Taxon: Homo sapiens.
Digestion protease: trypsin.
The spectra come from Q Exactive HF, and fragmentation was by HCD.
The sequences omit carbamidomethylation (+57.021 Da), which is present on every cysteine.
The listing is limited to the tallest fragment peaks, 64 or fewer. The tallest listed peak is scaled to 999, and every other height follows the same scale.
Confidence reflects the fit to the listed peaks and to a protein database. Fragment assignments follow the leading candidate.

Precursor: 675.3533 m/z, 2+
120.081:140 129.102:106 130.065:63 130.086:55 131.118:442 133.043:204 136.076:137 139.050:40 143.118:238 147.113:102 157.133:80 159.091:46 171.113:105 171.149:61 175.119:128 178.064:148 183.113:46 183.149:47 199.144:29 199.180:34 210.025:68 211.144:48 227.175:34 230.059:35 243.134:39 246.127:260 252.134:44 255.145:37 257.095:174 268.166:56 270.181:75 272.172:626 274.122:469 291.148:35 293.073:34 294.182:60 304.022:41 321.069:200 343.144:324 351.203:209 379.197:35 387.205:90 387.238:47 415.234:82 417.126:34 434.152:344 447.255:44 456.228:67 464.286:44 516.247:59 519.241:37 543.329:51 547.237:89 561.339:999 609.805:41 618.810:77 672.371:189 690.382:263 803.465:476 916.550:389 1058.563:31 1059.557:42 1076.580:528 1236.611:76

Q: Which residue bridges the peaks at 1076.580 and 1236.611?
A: Difference 160.031, in line with cysteine (C) with carbamidomethylation (residue mass 160.031).

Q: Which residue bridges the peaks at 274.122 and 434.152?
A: The observed gap, 160.030, agrees with the residue mass of cysteine (C) with carbamidomethylation, 160.031.

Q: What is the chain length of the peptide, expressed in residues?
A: Length: 11 residues.

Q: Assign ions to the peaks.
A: 147.113: y1 | 294.182: y2 | 351.203: y3 | 464.286: y4 | 561.339: y5 | 690.382: y6 | 803.465: y7 | 916.550: y8 | 1076.580: y9 | 1236.611: y10 | 618.810: y10²⁺ | 274.122: b2 | 434.152: b3 | 547.237: b4 | 129.102: y1-H2O | 130.086: y1-NH3 | 447.255: y4-NH3 | 672.371: y6-H2O | 1058.563: y9-H2O | 1059.557: y9-NH3 | 609.805: y10-H2O²⁺ | 246.127: a2 | 519.241: a4 | 143.118: internal LG-CO | 171.113: internal LG | 183.149: internal PL-CO | 199.180: internal LL-CO | 211.144: internal PL | 227.175: internal LL | 243.134: internal LE | 268.166: internal PLG | 293.073: internal CC-CO | 321.069: internal CC | 387.205: internal CLL | 415.234: internal PLGF | 516.247: internal CLLE | 120.081: imm(F) | 133.043: imm(C(cam))

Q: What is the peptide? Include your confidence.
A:
1. ICCLLEPLGFK (very strong)

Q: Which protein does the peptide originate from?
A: Inactive protein-arginine deiminase type-6 (PADI6, Q6TGC4), residues 647 to 657.

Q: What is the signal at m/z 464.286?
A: The ion observed at m/z 464.286 is y4. It represents the last 4 residues (LGFK), charge 1+.